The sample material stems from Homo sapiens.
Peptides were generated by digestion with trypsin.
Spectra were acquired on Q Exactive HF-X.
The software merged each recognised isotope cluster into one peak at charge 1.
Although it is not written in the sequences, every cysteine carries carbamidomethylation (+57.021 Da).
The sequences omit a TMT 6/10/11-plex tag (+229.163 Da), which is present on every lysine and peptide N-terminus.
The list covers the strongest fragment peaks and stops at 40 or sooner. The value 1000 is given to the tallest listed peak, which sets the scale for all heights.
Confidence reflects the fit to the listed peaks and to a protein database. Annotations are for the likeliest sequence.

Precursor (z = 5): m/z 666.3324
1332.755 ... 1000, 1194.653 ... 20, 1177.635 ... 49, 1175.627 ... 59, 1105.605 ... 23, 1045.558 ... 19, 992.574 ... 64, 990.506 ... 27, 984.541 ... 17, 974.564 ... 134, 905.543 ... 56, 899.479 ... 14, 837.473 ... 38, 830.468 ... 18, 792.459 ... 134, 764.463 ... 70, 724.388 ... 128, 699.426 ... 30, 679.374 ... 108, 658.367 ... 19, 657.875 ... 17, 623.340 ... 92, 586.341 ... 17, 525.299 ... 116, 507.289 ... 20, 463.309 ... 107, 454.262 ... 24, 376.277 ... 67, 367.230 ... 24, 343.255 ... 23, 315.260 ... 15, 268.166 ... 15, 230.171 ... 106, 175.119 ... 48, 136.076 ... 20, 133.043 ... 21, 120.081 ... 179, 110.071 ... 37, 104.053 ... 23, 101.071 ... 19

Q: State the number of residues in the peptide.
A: 27 residues long.

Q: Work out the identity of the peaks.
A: y1 = 376.277, y2 = 463.309, y3 = 623.340, y4 = 724.388, y5 = 837.473, y6 = 984.541, b1 = 367.230, b2 = 454.262, b3 = 525.299, b5 = 679.374, b6 = 792.459, b7 = 905.543, b8 = 992.574, b10 = 1194.653, b3-H2O = 507.289, b8-H2O = 974.564, b9-H2O = 1105.605, a6 = 764.463, int(PGL) = 268.166, Imm-Q = 101.071, Imm-M = 104.053, Imm-H = 110.071, Imm-F = 120.081, Imm-C(cam) = 133.043, whole tag = 230.171

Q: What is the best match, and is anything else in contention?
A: {"HSAPGLLSMANSGPSTNGCQFFITCSK": "confident"}

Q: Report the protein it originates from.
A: Peptidyl-prolyl cis-trans isomerase H (PPIH, O43447), residues 104 to 130.

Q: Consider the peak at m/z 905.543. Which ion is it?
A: Assignment for m/z 905.543: b7, i.e. the first 7 residues (HSAPGLL), charge 1+.